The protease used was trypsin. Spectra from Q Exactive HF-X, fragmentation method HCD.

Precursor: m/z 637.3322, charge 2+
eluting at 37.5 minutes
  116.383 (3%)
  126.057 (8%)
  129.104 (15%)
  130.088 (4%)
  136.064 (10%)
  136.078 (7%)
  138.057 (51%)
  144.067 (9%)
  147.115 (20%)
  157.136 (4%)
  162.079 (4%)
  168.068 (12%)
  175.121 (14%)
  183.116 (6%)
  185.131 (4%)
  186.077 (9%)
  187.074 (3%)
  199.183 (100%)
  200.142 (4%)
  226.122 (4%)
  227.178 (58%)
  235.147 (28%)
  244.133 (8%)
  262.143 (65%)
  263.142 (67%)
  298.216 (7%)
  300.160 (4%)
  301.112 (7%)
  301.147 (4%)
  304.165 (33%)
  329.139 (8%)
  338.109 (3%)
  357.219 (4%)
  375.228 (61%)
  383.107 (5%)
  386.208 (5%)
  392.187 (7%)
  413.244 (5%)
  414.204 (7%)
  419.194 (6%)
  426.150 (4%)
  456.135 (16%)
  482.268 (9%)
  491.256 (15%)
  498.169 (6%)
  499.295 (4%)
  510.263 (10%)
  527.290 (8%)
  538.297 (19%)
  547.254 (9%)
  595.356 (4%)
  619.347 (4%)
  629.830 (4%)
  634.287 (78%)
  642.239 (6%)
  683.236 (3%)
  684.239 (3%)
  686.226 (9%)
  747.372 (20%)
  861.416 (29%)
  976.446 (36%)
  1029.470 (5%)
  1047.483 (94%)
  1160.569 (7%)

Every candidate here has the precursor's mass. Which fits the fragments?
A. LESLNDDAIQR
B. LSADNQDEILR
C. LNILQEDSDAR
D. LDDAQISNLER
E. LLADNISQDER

Answer E: LLADNISQDER. How many b and y ions does each candidate match? 2 for A, 2 for B, 2 for C, 3 for D and 14 for E.

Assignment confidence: high
Marked peaks: {"internal LA-CO": 157.136, "y1": 175.121, "internal LA": 185.131, "internal AD": 187.074, "a2": 199.183, "b2": 227.178, "b3": 298.216, "internal LAD": 300.160, "y2": 304.165, "b4": 413.244, "internal LADN": 414.204, "y3": 419.194, "a5": 499.295, "b5-NH3": 510.263, "b5": 527.290, "y4": 547.254, "y5": 634.287, "y6": 747.372, "y7": 861.416, "y8": 976.446, "y9-H2O": 1029.470, "y9": 1047.483, "y10": 1160.569}